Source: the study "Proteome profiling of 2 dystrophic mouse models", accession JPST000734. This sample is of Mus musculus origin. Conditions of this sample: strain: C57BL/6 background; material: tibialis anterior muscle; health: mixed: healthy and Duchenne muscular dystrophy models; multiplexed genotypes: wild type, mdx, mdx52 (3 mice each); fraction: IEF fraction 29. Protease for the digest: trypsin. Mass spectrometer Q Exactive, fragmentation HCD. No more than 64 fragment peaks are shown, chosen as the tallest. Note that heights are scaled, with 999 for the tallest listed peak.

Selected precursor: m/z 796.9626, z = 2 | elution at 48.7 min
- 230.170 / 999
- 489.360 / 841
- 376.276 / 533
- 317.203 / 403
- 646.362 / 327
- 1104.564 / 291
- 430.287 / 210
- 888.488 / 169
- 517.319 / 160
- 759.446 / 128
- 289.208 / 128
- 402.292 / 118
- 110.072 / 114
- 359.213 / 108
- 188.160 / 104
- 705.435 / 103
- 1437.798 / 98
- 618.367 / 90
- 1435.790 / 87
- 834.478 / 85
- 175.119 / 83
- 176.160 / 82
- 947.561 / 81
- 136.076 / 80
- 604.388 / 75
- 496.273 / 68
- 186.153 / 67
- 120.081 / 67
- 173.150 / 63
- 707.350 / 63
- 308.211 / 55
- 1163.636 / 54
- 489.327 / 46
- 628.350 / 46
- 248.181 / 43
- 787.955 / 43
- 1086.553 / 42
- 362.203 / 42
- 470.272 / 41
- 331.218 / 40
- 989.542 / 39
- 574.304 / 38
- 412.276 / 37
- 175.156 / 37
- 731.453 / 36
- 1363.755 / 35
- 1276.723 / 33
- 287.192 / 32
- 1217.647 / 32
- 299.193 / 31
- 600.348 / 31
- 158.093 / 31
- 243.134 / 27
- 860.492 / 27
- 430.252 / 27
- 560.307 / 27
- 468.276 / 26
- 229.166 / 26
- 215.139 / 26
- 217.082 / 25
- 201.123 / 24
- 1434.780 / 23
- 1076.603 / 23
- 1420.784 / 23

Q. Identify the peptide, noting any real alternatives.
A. (+229.16)-SLSELETDIK(+229.16)
Certainty: 99%
Other contenders: -

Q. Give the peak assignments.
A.
230.170: whole tag
489.360: y2+
376.276: y1+
317.203: b1+
646.362: b4+
1104.564: b8+
430.287: b2+
888.488: b6+
517.319: b3+
759.446: b5+
289.208: a1+
402.292: a2+
705.435: y4+
618.367: a4+
834.478: y5+
947.561: y6+
604.388: y3+
1163.636: y8+
489.327: a3+
628.350: b4-H2O+
787.955: p-H2O++
1086.553: b8-H2O+
989.542: b7+
412.276: b2-H2O+
731.453: a5+
1276.723: y9+
1217.647: b9+
243.134: internal EL
860.492: a6+
215.139: internal EL-CO
217.082: internal SE
201.123: internal LS
1076.603: y7+

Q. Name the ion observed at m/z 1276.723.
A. m/z 1276.723 corresponds to y9+, i.e. the last 9 residues (LSELETDIK), charge 1+.

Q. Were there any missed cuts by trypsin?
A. There are none.

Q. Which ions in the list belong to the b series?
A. b1, b2, b3, b4, b5, b6, b7, b8 and b9.

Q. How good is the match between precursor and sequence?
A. The deviation from the calculated m/z of 796.9610 is +2.0 ppm.